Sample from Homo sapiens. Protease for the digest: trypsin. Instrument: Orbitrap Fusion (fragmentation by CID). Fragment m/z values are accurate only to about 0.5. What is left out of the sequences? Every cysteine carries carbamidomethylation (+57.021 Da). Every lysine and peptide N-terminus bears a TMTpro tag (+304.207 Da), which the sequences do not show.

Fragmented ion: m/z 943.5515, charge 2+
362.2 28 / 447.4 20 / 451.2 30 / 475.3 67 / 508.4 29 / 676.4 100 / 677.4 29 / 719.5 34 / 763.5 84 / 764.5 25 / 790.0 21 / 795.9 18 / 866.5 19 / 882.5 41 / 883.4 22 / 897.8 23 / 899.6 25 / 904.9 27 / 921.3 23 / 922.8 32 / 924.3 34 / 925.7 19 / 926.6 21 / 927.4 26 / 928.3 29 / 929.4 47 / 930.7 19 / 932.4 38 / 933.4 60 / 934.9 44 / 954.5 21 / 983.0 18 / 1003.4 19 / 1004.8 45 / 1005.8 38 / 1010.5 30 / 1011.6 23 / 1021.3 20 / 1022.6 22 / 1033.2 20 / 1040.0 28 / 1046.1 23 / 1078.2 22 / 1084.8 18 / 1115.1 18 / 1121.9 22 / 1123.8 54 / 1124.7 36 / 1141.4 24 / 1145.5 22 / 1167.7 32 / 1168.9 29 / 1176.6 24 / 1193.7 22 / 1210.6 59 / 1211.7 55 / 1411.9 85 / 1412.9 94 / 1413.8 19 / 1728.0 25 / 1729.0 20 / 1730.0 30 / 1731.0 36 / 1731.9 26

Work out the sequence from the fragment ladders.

The precursor m/z of 943.5515 at charge 2+ translates to a neutral mass of 1885.088 Da.

Stepping through the y ions from the C-terminus, beginning from water plus a proton (19.018):
y1 451.2: +432.2 = K(+304.21)
y2 508.4: +57.2 = G
y4 676.4: +168.0 = tentatively A + P, order unknown
y5 763.5: +87.1 = S
y7 933.4: +169.9 = tentatively A + V, or G + L/I, order unknown
y8 1004.8: +71.4 = A
y9 1167.7: +162.9 = Y
y11 1411.9: +244.2 = tentatively D + E, or F + P, or L/I + M, or M(+15.99) + P, order unknown
Gap between the last y ion and the whole peptide (MH+): 474.2 = tentatively A + V, or G + L/I, after taking off the terminal +304.21, order unknown

b series from the N-terminal end, starting value H+ (1.007):
b1 362.2: +361.2 = G with the terminal +304.21
b2 475.3: +113.1 = L/I
b4 719.5: +244.2 = tentatively D + E, or F + P, or L/I + M, or M(+15.99) + P, order unknown
b5 882.5: +163.0 = Y
b ion 1010.5: +128.0 = tentatively Q, or A + G, order unknown
b ion 1123.8: +113.3 = L/I
b ion 1210.6: +86.8 = S

Joining the ladders at b 1010.5 and y 933.4: 56.8 = G

From these steps alone: GL<gap 244.2>YAGLS<gap 168.0>GK. I and L are not distinguished.

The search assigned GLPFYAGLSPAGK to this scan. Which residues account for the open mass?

PF accounts for the 244.2 gap (calc. 244.121).
PA accounts for the 168.0 gap (calc. 168.090).
The whole peptide comes to 1885.096 Da, against 1885.088 measured.

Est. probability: 99%
Labelled peaks:
m/z 451.2: y1
m/z 508.4: y2
m/z 676.4: y4
m/z 763.5: y5
m/z 933.4: y7
m/z 1004.8: y8
m/z 1167.7: y9
m/z 1411.9: y11
m/z 362.2: b1
m/z 475.3: b2
m/z 719.5: b4
m/z 882.5: b5
m/z 1010.5: b7
m/z 1123.8: b8
m/z 1210.6: b9
m/z 447.4: a2
m/z 934.9: precursor-H2O^2
m/z 677.4: y4 isotope
m/z 764.5: y5 isotope
m/z 883.4: b5 isotope
m/z 1011.6: b7 isotope
m/z 1124.7: b8 isotope
m/z 1168.9: y9 isotope
m/z 1211.7: b9 isotope